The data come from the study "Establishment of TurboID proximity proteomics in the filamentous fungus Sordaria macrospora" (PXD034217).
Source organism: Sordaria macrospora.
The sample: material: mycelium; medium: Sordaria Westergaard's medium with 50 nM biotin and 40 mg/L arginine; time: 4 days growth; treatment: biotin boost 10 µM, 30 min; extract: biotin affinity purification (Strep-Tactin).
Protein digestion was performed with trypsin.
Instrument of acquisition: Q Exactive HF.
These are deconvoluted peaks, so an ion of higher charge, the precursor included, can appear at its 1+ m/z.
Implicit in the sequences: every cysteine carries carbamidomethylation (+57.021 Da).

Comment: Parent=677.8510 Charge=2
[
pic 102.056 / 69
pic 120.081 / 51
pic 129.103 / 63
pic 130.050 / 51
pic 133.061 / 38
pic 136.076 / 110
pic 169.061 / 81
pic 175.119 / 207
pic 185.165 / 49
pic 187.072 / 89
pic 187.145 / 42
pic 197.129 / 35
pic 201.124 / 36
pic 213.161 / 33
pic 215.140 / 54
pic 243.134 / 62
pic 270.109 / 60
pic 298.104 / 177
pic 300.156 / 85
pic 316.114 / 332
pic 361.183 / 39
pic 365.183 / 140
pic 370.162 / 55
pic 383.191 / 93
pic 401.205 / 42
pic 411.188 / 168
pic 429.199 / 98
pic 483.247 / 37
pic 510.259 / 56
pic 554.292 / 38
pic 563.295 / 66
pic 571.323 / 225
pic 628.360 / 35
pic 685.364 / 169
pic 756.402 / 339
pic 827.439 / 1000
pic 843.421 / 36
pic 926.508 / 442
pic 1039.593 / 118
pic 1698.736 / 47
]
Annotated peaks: y1 175.119, y3 361.183, y5 571.323, y6 685.364, y7 756.402, y8 827.439, y9 926.508, y10 1039.593, b2 187.072, b3 316.114, b4 429.199, y5-NH3 554.292, b2-H2O 169.061, b3-H2O 298.104, b4-H2O 411.188, b5-H2O 510.259, a1 102.056, a4 401.205, internal LV-CO 185.165, internal LV 213.161, internal EL-CO 215.140, internal EL 243.134, internal GEL 300.156
ID: EGELVAANPLADR
Confidence: 0.99
Formula: C57H95N17O21; Explained intensity: 80%; Bond coverage: 9 of 12; Measured neutral mass: 1353.687 Da; Residues the ladder does not order: E1-G2, P9-L10, A11-D12